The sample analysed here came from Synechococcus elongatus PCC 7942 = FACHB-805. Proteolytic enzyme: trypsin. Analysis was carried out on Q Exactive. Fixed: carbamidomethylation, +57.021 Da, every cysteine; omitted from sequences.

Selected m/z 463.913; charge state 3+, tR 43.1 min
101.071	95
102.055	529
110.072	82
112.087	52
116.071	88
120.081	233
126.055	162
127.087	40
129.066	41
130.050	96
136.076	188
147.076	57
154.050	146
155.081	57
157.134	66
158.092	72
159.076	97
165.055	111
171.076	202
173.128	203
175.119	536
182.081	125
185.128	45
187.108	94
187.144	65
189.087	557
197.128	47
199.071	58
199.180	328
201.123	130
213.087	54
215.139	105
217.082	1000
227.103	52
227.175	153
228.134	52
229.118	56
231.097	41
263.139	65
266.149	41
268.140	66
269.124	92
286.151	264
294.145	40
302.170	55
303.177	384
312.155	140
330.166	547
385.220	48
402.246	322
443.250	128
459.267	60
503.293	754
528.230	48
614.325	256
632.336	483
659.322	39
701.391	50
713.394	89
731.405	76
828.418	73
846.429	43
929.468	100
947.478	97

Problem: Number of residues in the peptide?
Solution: 12 residues in total.

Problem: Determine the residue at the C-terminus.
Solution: Arginine, written R.

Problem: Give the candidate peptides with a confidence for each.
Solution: SEIITDVETVQR
Posterior probability: 99%

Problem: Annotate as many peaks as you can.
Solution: b2 = 217.082, y4 = 503.293, a2 = 189.087, b3 = 330.166, y1 = 175.119, imm(E) = 102.055, y5 = 632.336, y2 = 303.177, internal II-CO = 199.180, y3 = 402.246, y2-NH3 = 286.151, y5-H2O = 614.325, internal TV-CO = 173.128, internal II = 227.175, b3-H2O = 312.155, internal TV = 201.123, b4 = 443.250, internal IT = 215.139, y8-H2O = 929.468, y8 = 947.478, imm(Q) = 101.071, y6-H2O = 713.394, y6 = 731.405, y7-H2O = 828.418, y1-NH3 = 158.092, internal IT-CO = 187.144, b2-H2O = 199.071, internal VE = 229.118, a3 = 302.170, internal ET-H2O = 213.087, internal VQ = 228.134, imm(R-NH3) = 112.087, y3-NH3 = 385.220, internal IT-H2O = 197.128, y7 = 846.429, internal ET = 231.097, b6 = 659.322

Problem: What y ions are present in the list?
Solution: y1, y2, y3, y4, y5, y6, y7 and y8.

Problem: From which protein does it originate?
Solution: SLH domain-containing protein (sek0027, Q8GMR4), residues 326 to 337.

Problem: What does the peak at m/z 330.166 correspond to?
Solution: The ion b3 gives the peak at m/z 330.166; it corresponds to the first 3 residues (SEI), charge 1+.

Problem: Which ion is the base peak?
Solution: m/z 217.082 is assigned as b2, that is, the first 2 residues (SE), charge 1+.